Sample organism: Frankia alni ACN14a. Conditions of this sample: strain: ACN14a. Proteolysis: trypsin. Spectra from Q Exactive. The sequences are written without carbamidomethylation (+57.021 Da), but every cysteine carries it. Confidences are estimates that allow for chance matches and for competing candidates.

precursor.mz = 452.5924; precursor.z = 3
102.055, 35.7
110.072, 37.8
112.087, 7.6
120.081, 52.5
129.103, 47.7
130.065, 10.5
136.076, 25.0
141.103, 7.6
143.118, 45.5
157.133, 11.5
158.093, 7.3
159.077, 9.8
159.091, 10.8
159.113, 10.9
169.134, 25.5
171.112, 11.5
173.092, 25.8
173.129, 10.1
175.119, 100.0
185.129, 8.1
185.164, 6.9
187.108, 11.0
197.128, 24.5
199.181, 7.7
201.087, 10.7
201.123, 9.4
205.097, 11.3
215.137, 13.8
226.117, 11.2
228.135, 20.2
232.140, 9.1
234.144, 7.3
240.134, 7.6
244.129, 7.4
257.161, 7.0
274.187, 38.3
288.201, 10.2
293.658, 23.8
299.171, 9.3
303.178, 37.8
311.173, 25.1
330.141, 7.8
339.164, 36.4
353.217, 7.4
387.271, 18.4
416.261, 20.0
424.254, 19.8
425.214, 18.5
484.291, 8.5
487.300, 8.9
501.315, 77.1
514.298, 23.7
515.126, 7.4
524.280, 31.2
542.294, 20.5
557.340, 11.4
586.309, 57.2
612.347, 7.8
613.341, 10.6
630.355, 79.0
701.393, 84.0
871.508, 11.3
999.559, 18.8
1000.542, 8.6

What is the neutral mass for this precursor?
The expression (m/z − 1.00728) × 3 evaluates to 1354.755 Da.

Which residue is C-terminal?
Arginine, i.e. R.

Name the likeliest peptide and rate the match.
VSGIGAGLAENLVR (confidence 0.99)

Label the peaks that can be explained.
175.119: y1, 701.393: y6, 630.355: y5, 501.315: y4, 274.187: y2, 102.055: immonium E, 524.280: b7-H2O, 514.298: a7, 542.294: b7, 228.135: int(GIG), 999.559: y10, 387.271: y3, 871.508: y8, 226.117: b3-H2O, 187.108: b2, 159.113: a2, 299.171: int(GIGA), 484.291: y4-NH3, 612.347: y5-H2O, 112.087: immonium R-NH3, 244.129: b3, 158.093: y1-NH3, 257.161: y2-NH3

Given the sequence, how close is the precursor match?
Compared with the calculated m/z (452.5929), the error amounts to -1.1 ppm.

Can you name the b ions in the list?
b2, b3 and b7.

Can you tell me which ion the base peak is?
m/z: 175.119 | Ion: y1 | Description: the last residue (R), charge 1+